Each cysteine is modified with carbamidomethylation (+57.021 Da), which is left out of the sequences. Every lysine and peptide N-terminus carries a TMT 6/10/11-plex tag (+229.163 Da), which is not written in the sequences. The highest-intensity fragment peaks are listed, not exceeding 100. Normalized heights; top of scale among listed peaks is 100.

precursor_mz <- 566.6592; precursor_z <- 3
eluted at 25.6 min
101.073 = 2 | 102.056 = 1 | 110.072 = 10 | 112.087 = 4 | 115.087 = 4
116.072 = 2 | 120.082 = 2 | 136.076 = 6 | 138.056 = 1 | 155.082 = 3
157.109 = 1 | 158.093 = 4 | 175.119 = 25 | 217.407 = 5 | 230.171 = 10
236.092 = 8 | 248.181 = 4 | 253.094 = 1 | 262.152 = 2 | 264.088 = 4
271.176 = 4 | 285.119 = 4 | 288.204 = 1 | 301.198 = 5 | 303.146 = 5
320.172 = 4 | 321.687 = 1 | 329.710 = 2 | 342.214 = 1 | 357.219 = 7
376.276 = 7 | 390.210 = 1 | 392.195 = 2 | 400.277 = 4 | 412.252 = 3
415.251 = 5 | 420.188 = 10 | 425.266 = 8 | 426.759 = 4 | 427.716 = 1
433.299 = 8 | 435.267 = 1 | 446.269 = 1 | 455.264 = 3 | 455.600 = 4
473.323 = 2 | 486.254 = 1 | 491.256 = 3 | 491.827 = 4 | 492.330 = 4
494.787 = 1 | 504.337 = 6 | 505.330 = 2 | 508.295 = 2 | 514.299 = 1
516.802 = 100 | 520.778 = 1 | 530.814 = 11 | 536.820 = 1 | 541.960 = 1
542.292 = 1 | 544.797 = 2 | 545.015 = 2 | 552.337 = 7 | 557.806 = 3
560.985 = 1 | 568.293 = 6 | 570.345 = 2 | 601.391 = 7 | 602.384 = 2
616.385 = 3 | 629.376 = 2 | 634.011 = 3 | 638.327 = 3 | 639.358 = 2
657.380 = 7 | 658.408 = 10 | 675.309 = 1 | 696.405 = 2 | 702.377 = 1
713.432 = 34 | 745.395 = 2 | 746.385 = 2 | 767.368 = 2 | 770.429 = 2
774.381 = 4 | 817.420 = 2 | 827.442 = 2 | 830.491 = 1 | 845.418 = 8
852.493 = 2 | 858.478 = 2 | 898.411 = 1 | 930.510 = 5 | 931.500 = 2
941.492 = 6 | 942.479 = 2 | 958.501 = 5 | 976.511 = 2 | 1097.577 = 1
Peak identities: 376.276 y1+ +K, 433.299 y2+ +G, 504.337 y3+ +A, 601.391 y4+ +P, 301.198 y4++, 658.408 y5+ +G, 329.710 y5++, 400.277 b2+ +GL, 570.345 b4+ +P(+15.99)G, 657.380 b5+ +S, 770.429 b6+ +P(+15.99), 827.442 b7+ +G, 941.492 b8+ +N, 1097.577 b10+ +VG, 552.337 b4-H2O+, 560.985 p-NH3+++, 230.171 tag ion
Ranked matches:
* GLP(+15.99)GSP(+15.99)GNVGPAGK (75%)
Observed mass: 1696.956 Da

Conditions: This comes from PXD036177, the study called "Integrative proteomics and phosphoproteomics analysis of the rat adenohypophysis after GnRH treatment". Sample species: Rattus norvegicus. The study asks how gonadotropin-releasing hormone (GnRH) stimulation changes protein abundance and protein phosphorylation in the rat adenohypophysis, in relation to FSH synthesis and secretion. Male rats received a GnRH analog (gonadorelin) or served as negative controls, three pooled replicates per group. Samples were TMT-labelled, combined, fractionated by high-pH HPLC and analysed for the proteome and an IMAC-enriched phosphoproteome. Experimental condition: material: adenohypophysis; multiplexed conditions: negative control and GnRH (gonadorelin) treated. Protease for the digest: trypsin. Instrument: Q Exactive HF; fragmentation: HCD.